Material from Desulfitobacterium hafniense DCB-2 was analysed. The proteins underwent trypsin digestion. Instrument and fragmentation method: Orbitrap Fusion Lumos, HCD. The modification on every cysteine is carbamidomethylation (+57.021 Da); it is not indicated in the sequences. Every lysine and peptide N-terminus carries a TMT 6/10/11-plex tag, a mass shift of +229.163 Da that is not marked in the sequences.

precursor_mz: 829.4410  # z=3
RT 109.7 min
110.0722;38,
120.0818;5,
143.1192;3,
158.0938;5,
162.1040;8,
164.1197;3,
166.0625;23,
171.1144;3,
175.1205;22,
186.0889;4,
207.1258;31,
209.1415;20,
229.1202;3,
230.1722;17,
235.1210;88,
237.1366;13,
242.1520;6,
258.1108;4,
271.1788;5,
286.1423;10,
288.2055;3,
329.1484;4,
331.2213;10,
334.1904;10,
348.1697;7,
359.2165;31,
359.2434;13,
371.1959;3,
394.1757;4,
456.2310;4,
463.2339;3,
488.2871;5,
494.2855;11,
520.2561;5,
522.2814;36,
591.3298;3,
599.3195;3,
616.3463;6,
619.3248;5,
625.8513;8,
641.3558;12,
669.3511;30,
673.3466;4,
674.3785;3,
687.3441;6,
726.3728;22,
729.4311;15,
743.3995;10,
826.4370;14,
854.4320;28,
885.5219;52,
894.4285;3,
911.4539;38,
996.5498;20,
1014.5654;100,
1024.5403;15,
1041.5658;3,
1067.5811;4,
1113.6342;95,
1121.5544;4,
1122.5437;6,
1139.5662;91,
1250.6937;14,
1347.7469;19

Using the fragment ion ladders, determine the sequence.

Precursor m/z 829.4410 at 3+ works out to 2485.301 Da neutral mass.

Start at 19.018 (water plus a proton) and follow the y series from the C-terminus:
y1 175.1205: +156.1027 = R
y2 288.2055: +113.0850 = L/I
y3 359.2434: +71.0379 = A
y4 488.2871: +129.0437 = E
y5 616.3463: +128.0592 = Q
y6 729.4311: +113.0848 = L/I
y? 885.5219: +156.0908 = a gap that may be R, or G + V (this step gives no order)
y? 1014.5654: +129.0435 = E
y? 1113.6342: +99.0688 = V
y? 1250.6937: +137.0595 = H
y? 1347.7469: +97.0532 = P
From the last y ion to the whole peptide (MH+): 1138.56 = a stretch of undetermined residues

b ions: N-terminus first, starting mass one proton (1.007):
b1 359.2165: +358.2092 = E with the terminal +229.16
b2 522.2814: +163.0649 = Y
b3 669.3511: +147.0697 = F
b4 726.3728: +57.0217 = G
b5 854.4320: +128.0592 = Q
b6 911.4539: +57.0219 = G
b7 1024.5403: +113.0864 = L/I
b8 1139.5662: +115.0259 = D

What the steps support is EYFGQGLDPHVE[156.0908]LQEALR; they leave the rest open. L = Leu or Ile.

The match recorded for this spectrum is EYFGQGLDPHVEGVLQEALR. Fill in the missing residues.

156.0908 Da is GV, whose residues add up to 156.090.
The peptide's calculated mass is 2485.280 Da.

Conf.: 99%
Marked peaks:
110.0722: immonium H
120.0818: immonium F
143.1192: int. GL-CO
158.0938: y1-NH3
171.1144: int. GL
175.1205: y1
186.0889: int. GQ
207.1258: int. PH-CO
209.1415: int. HV-CO
229.1202: int. LD
230.1722: cleaved tag
235.1210: int. PH
237.1366: int. HV
242.1520: int. LQ
258.1108: int. QE
271.1788: y2-NH3
286.1423: int. GLD
288.2055: y2
329.1484: int. QEA
331.2213: a1
334.1904: int. PHV
359.2165: b1
359.2434: y3
371.1959: int. LQE
463.2339: int. LDPH
488.2871: y4
494.2855: a2
520.2561: int. PHVEG
522.2814: b2
599.3195: y5-NH3
616.3463: y5
619.3248: int. PHVEGV
625.8513: y11^2
641.3558: a3
669.3511: b3
674.3785: y12^2
687.3441: b10^2
726.3728: b4
729.4311: y6
826.4370: a5
854.4320: b5
885.5219: y8
894.4285: b6-NH3
911.4539: b6
996.5498: y9-H2O
1014.5654: y9
1024.5403: b7
1113.6342: y10
1121.5544: b8-H2O
1122.5437: b8-NH3
1139.5662: b8
1250.6937: y11
1347.7469: y12